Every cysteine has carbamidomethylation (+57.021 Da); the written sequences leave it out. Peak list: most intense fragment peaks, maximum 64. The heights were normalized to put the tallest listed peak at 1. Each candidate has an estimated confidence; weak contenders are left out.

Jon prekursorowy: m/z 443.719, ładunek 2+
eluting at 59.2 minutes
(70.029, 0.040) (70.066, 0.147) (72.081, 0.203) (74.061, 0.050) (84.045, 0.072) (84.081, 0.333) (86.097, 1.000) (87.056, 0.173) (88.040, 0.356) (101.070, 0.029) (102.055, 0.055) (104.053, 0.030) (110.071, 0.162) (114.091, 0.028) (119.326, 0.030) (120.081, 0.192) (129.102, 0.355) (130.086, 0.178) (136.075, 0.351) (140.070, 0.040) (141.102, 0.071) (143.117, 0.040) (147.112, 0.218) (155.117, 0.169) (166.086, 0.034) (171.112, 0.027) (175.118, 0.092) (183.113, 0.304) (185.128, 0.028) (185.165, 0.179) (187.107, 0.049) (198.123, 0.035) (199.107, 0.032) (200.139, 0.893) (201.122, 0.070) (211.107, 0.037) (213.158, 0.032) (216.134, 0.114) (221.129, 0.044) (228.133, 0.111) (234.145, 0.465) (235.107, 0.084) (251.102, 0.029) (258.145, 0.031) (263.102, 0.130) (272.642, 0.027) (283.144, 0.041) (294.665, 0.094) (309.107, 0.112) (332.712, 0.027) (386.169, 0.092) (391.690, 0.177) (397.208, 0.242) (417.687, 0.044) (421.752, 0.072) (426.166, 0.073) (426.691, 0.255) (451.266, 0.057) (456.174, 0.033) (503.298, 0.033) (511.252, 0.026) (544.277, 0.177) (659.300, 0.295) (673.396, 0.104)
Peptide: NLDFYSK (very strong, 99%)
Modifications: none; Formula: C41H59N9O13; Calculated mass: 885.4232 Da; Intensity explained: 64%; Backbone bonds with an ion: 5 of 6; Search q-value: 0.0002; Protein: Hydroquinone-specific extradiol dioxygenase (BATR1942_04115, A0ABN3Z886); Protein's organism: Bacillus atrophaeus; Observed mass: 885.423 Da; Stretches of unproven order: N1-L2
Interpreted peaks:
(70.029, 0.040) [?] (70.066, 0.147) [?] (72.081, 0.203) [?] (74.061, 0.050) [?] (84.045, 0.072) [?] (84.081, 0.333) [K-17 immonium] (86.097, 1.000) [L/I immonium] (87.056, 0.173) [a1] (88.040, 0.356) [D immonium] (101.070, 0.029) [?] (102.055, 0.055) [?] (104.053, 0.030) [?] (110.071, 0.162) [?] (114.091, 0.028) [?] (119.326, 0.030) [?] (120.081, 0.192) [F immonium] (129.102, 0.355) [y1-18] (130.086, 0.178) [y1-17] (136.075, 0.351) [Y immonium] (140.070, 0.040) [?] (141.102, 0.071) [?] (143.117, 0.040) [?] (147.112, 0.218) [y1] (155.117, 0.169) [?] (166.086, 0.034) [?] (171.112, 0.027) [?] (175.118, 0.092) [?] (183.113, 0.304) [?] (185.128, 0.028) [?] (185.165, 0.179) [?] (187.107, 0.049) [?] (198.123, 0.035) [?] (199.107, 0.032) [?] (200.139, 0.893) [a2] (201.122, 0.070) [?] (211.107, 0.037) [b2-17] (213.158, 0.032) [?] (216.134, 0.114) [y2-18] (221.129, 0.044) [?] (228.133, 0.111) [b2] (234.145, 0.465) [y2] (235.107, 0.084) [int(DF-28)] (251.102, 0.029) [int(YS)] (258.145, 0.031) [?] (263.102, 0.130) [int(DF)] (272.642, 0.027) [y4(2+)] (283.144, 0.041) [?] (294.665, 0.094) [?] (309.107, 0.112) [?] (332.712, 0.027) [?] (386.169, 0.092) [?] (391.690, 0.177) [?] (397.208, 0.242) [y3] (417.687, 0.044) [?] (421.752, 0.072) [?] (426.166, 0.073) [int(DFY)] (426.691, 0.255) [?] (451.266, 0.057) [?] (456.174, 0.033) [?] (503.298, 0.033) [?] (511.252, 0.026) [?] (544.277, 0.177) [y4] (659.300, 0.295) [y5] (673.396, 0.104) [?]

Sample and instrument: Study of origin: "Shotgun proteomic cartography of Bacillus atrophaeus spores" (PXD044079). The specimen is from Bacillus atrophaeus ATCC 9372. Sample conditions: strain: ATCC 9372; material: spores; extract: SDS-PAGE single band, trypsin digest. Enzyme: trypsin. MS instrument: Q Exactive HF.